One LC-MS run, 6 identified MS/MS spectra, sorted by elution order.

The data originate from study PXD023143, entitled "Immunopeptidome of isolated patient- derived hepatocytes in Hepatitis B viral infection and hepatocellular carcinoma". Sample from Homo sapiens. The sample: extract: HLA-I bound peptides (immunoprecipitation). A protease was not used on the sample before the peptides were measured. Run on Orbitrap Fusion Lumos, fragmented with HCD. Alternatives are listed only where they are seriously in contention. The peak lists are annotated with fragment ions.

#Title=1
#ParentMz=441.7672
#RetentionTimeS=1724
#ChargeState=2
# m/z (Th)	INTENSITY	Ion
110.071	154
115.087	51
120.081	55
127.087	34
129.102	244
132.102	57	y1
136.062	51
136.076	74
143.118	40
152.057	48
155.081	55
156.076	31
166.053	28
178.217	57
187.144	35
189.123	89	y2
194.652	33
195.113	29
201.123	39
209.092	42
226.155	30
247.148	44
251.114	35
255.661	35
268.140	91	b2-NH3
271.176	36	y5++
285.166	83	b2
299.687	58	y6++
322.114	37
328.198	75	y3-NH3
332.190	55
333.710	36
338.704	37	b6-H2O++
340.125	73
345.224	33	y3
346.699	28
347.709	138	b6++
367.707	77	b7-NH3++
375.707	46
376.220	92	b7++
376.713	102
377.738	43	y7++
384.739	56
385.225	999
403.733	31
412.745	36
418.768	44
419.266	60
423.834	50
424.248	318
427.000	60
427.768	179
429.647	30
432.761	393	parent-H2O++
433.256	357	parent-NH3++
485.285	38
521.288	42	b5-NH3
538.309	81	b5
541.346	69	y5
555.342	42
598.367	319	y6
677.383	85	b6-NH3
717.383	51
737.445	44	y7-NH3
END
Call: QRGPVRGI, probability 99%
PTMs: none; Cleavages seen: 6 of 7; Measured neutral mass: 881.520 Da

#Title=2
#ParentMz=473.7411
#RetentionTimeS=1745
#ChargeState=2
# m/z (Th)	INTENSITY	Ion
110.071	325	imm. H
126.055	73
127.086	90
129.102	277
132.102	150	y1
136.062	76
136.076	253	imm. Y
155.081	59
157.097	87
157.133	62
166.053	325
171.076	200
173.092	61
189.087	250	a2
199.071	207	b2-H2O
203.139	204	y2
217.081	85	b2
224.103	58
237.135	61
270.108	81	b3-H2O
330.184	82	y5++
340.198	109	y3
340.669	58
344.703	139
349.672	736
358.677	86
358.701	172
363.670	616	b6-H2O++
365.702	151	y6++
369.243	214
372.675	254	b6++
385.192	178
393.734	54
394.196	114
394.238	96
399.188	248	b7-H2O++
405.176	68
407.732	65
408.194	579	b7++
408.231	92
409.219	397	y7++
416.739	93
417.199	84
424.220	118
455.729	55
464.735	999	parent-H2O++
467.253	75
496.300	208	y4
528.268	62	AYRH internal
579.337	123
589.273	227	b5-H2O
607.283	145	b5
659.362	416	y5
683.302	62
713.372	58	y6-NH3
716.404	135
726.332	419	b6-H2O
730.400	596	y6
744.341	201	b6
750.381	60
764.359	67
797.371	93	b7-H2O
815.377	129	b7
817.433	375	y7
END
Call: ESAYRHAL, probability 99%
PTMs: none; Cleavages seen: 7 of 7; Measured neutral mass: 945.468 Da

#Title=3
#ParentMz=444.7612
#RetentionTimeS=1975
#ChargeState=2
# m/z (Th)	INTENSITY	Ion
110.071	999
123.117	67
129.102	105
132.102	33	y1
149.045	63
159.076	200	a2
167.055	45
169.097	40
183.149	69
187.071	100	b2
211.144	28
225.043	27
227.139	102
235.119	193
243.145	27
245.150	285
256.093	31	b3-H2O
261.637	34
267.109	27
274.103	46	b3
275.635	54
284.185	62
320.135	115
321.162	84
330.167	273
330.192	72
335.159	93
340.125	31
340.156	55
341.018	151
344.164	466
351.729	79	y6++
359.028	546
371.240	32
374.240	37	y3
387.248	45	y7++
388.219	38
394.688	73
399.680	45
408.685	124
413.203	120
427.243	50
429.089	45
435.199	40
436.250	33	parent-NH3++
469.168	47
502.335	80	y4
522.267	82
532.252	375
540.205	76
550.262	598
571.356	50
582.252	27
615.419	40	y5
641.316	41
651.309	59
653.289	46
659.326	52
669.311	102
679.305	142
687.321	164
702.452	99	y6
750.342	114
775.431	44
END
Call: DASLKNKL, probability 90%
PTMs: none; Cleavages seen: 6 of 7; Measured neutral mass: 887.508 Da

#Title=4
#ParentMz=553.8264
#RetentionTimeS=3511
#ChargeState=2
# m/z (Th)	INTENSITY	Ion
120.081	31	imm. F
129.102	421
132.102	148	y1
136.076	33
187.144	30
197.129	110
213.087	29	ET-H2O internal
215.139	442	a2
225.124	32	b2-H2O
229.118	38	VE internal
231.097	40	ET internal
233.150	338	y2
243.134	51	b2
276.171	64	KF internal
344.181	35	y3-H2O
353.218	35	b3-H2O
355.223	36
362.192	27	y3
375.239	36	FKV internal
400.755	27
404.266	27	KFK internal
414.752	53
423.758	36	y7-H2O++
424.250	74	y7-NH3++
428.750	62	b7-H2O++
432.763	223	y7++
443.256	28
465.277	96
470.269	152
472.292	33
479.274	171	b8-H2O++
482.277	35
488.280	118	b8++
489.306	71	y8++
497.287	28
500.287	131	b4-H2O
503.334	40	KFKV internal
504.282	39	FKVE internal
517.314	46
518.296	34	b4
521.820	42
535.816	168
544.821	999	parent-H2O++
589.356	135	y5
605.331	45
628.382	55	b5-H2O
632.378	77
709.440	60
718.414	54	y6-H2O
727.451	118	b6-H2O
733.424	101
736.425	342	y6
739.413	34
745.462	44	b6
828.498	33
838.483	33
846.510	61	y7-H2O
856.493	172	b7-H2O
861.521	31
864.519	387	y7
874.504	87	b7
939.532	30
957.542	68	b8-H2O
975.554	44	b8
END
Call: EIKFKVETL, probability 99%
PTMs: none; Cleavages seen: 7 of 8; Measured neutral mass: 1105.638 Da

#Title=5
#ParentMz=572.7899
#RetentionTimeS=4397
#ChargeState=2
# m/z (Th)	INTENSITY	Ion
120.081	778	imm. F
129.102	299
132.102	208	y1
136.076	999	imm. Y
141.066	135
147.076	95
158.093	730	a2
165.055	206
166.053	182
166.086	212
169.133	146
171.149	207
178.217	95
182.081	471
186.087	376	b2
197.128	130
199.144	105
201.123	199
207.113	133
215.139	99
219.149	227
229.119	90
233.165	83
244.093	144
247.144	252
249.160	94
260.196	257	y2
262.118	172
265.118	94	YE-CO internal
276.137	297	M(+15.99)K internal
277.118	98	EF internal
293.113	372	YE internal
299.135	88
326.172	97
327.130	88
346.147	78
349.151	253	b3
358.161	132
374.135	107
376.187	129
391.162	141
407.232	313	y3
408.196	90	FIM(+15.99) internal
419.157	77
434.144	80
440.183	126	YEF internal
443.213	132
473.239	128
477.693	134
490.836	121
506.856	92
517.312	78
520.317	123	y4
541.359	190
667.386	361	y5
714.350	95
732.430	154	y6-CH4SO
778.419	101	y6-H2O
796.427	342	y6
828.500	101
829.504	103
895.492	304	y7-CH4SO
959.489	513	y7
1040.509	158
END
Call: NAYEFIM(+15.99)KL, probability 99%
PTMs: oxidation on M7; Cleavages seen: 7 of 8; Measured neutral mass: 1143.565 Da

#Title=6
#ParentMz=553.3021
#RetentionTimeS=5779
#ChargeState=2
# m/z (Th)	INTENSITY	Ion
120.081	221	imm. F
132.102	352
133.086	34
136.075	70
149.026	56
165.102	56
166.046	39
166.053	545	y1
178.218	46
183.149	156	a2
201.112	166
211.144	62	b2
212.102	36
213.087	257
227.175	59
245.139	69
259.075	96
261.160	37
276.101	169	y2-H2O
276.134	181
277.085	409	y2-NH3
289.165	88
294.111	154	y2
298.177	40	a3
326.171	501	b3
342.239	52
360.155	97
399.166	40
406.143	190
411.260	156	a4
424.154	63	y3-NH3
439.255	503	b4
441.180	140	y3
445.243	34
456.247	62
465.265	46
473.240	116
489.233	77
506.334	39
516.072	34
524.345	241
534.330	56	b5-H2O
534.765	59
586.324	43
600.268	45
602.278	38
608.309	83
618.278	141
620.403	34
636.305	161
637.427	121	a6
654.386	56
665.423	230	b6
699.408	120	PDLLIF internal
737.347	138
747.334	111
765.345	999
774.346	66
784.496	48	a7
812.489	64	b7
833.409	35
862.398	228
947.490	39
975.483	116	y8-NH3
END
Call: LPDLLIFQM(+15.99), probability 99%
PTMs: oxidation on M9; Cleavages seen: 6 of 8; Measured neutral mass: 1104.590 Da